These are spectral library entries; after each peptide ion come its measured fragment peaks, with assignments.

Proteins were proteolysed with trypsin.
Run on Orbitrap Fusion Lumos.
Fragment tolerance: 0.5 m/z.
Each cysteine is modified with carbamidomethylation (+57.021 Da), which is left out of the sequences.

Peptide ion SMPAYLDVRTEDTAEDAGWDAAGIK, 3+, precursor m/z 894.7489
169.07 11
191.11 11 a2
219.13 4 b2
317.28 7 y3
332.24 11 b6^2
388.34 6 y4
417.33 4
445.34 4
459.33 14 y5
560.33 10
574.40 12 y6
581.05 9
601.41 5
622.59 5
631.53 8
652.97 5 y13^2
657.59 5
666.61 5
702.48 4
716.36 5
731.43 7 b13-18^2
744.48 4
760.43 11 y7
776.48 4
789.18 21
799.37 4
815.65 8
817.51 32 y8
822.41 19 y23^3
829.45 6
834.47 4
842.49 4
849.54 5
852.71 4
860.53 5
873.65 6
877.40 5 b8
879.58 4
888.52 34 y9
903.35 8 y17^2
917.81 6
925.59 5
931.60 6
945.31 5
953.28 59 y18^2
981.26 5
985.63 4 y10-18
989.55 4
992.55 7
1001.68 8
1003.58 33 y10
1010.78 36 y19^2
1017.51 12
1027.58 6
1033.61 4 b9
1038.78 4
1045.63 8
1051.91 5
1058.26 7
1067.32 45 y20^2
1076.62 8
1088.59 4
1093.55 5
1102.64 8
1111.97 7
1114.58 7 y11-18
1118.70 4
1126.69 4
1130.61 5
1132.55 27 y11
1139.77 12 y21-18^2 or b21-17^2
1148.85 91 y21^2
1160.64 17
1164.70 6
1175.69 6
1184.33 60 y22^2
1193.62 5
1203.65 12 y12
1205.74 4
1223.82 10 y23-18^2
1232.87 100 y23^2
1245.64 8 b11-18
1261.71 8
1293.68 6
1304.67 23 y13
1332.73 10
1375.75 4
1408.71 12
1419.71 6 y14
1446.70 5
1461.80 8 b13-18
1479.76 11 b13
1549.74 4
1561.77 5
1576.76 13
1648.80 5
1674.87 4
1704.81 7
1837.92 5
1908.87 5
Confidence in the match: near certain, 99%

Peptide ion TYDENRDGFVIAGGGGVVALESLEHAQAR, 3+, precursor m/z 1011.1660
238.13 5
300.79 7
371.60 5
374.80 6
399.69 5
445.76 9
457.20 5
512.18 4
521.28 4
536.12 5
537.59 4
549.78 4
577.44 5 y10^2
578.29 6
582.57 22 y5
585.61 6
590.64 5
599.62 10 b10^2
612.87 8
613.79 5
642.06 5
655.96 7 b11^2
662.54 12 y12^2
682.61 5
691.43 5 b12^2
711.64 26 y6
720.47 5
740.72 7 y14^2
749.26 7
768.71 4
777.25 5 b15^2
779.56 6 b6
791.52 4
796.70 10 b16-18^2
805.61 16 b16^2
806.46 4
824.70 17 y7
825.88 5 y7 iso1
841.44 7
846.82 5
855.38 8 b17^2
861.73 5 y18^2
894.61 10 b7 or y8-17
904.77 5 b18^2
911.69 48 y8
917.90 4
930.88 4
933.63 4
951.55 5 b8
1002.86 4
1005.73 7
1015.73 5
1022.73 9 y9-18
1040.74 65 y9
1070.68 6
1098.65 30 b9
1117.74 5
1135.81 5
1153.78 61 y10
1169.70 18 a10
1179.69 5 b10-18
1197.71 65 b10
1201.76 10
1206.76 9 y11-18
1209.73 5
1224.78 100 y11
1230.75 4
1262.69 4
1282.75 16 a11
1293.82 6
1305.81 6 y12-18
1310.73 52 b11
1314.84 6
1323.84 73 y12
1329.90 5 b26^2
1345.77 4
1353.75 9 a12
1364.74 4 b12-17
1371.71 5
1381.74 35 b12
1383.95 8
1393.93 6 b27^2
1422.85 9 y13
1428.94 5
1438.79 15 b13
1479.87 10 y14
1484.85 5
1495.77 13 b14
1536.88 9 y15
1552.78 10 b15
1593.90 11 y16
1609.79 33 b16
1650.92 30 y17
1680.85 19
1708.83 24 b17
1721.95 23 y18
1779.93 8
1807.87 10 b18
1835.02 5 y19
1878.92 8 b19
Confidence in the match: near certain, 99%

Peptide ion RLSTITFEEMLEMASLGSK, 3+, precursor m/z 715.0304
243.27 5
259.24 5
277.19 4
291.26 10 y3
327.63 5
401.33 9 b7-18^2
404.37 10 y4
406.32 5
441.39 4
443.39 5
458.38 6 b4
475.07 10 b8^2
485.33 5
491.37 20 y5
503.37 5
514.22 5
529.38 25
539.53 17 b9^2
543.39 5
562.39 23 y6
571.42 19 b5
588.29 5
596.45 6
599.44 5
601.50 7
604.61 7
613.45 8
620.08 5
625.53 5
628.47 6
630.45 7
638.60 4
644.37 8
652.41 5
654.43 19 b6-18
658.39 5
661.48 8 b11^2
663.42 5
670.42 7
672.47 27 b6
675.42 5 y7-18
678.62 5
683.33 5
687.34 5
693.43 40 y7
697.29 16
706.18 5
709.33 5
726.58 6
741.45 6
744.50 5
791.55 9 b13^2 or a7
794.52 7
800.58 4
804.48 10 y8-18
812.41 7
814.51 5
819.56 33 b7
822.47 65 y8
829.49 5
845.44 5
855.54 6
875.65 5
885.62 5
893.78 6
899.58 5
908.74 5
914.54 5
917.57 6
920.57 7
932.52 6
935.55 45 y9
943.50 6
948.55 40 b8
953.32 6
956.49 4
960.47 5
970.59 10
988.55 8
1003.59 5
1027.53 5
1034.62 5
1042.55 8
1049.62 11 a9 or y10-17
1059.57 6 b9-18
1066.55 23 y10
1068.42 6
1077.59 100 b9
1083.62 9
1101.64 7
1105.56 5
1177.58 5
1180.68 12 a10
1182.67 5
1195.61 15 y11
1208.63 62 b10
1293.73 5
1321.71 9 b11
1324.62 6 y12
1450.76 12 b12
Confidence in the match: near certain, 99%